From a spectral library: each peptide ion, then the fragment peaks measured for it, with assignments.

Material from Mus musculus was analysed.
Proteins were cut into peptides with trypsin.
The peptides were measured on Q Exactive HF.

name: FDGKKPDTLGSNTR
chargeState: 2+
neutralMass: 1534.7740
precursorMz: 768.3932
moz: [120.081, 129.102, 147.113, 169.061, 175.119, 183.149, 186.087, 186.105, 186.123, 210.579, 211.144, 226.155, 228.170, 243.135, 244.165, 254.150, 263.103, 283.140, 297.120, 300.157, 301.149, 311.135, 312.191, 314.219, 315.131, 320.125, 340.186, 355.197, 368.228, 373.208, 379.199, 383.193, 396.224, 397.217, 412.193, 414.234, 430.209, 437.242, 448.221, 462.234, 480.245, 490.228, 497.273, 507.255, 508.240, 525.266, 534.266, 544.788, 565.336, 576.315, 583.344, 627.955, 637.347, 637.847, 647.351, 748.396, 750.406, 751.398, 759.383, 759.892, 760.383, 863.422, 960.473, 1088.568]
int: [3, 33, 4, 3, 3, 12, 16, 2, 25, 4, 19, 9, 5, 2, 73, 3, 2, 17, 2, 2, 4, 2, 5, 3, 3, 2, 100, 26, 7, 11, 2, 2, 15, 3, 2, 11, 5, 2, 3, 4, 6, 2, 6, 5, 8, 56, 3, 5, 3, 7, 84, 2, 6, 7, 2, 8, 4, 3, 2, 3, 2, 2, 52, 9]
label: ["immonium F", null, null, null, "y1", null, null, null, null, null, null, null, null, null, null, null, "b2", null, null, null, null, null, null, null, null, "b3", null, null, null, null, null, null, null, null, null, null, "b4-18", null, "b4", null, null, null, null, null, null, null, "y5", "y10^2", null, "b5", null, null, "y12^2", "y12^2+i", "y6", "y7", null, null, "prec-18^2", "prec-17^2", null, "y8", "y9", "y10"]
Confidence: 0.99